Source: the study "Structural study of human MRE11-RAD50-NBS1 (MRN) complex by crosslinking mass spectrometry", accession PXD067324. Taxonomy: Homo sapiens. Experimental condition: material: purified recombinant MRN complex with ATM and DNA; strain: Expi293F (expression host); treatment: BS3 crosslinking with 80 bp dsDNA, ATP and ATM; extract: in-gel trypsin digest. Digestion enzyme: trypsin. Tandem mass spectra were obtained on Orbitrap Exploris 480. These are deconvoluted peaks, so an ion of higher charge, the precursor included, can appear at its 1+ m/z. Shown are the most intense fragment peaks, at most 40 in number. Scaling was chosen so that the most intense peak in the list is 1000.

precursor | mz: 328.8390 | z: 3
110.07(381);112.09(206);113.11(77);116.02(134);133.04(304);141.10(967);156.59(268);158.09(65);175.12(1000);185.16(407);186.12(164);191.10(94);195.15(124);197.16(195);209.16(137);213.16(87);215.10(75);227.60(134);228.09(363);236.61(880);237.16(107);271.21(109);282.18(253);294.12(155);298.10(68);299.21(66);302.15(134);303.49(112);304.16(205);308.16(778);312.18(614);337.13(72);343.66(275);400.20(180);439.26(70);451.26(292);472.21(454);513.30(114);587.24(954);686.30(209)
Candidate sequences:
- K(+57.02)LVDC(+57.02)HR 75%
- (+57.02)-KLVDC(+57.02)HR 15%
Protein match: DNA repair protein RAD50 (RAD50, Q92878)
Taxon: Homo sapiens
Precursor neutral mass: 983.495 Da
Matched peaks (best match): y1 at 175.12, y2 at 312.18, y2^2 at 156.59, y3 at 472.21, y3^2 at 236.61, y4 at 587.24, y4^2 at 294.12, y5 at 686.30, y5^2 at 343.66, y6^2 at 400.20, b2 at 299.21, b4 at 513.30, y1-NH3 at 158.09, y3-NH3^2 at 228.09, b2-NH3 at 282.18, b2-H2O^2 at 141.10, a2 at 271.21, internal LV-CO at 185.16, internal LV at 213.16, internal VD at 215.10, internal C(+57.02)H at 298.10, immonium H at 110.07, immonium R-NH3 at 112.09, immonium C(cam) at 133.04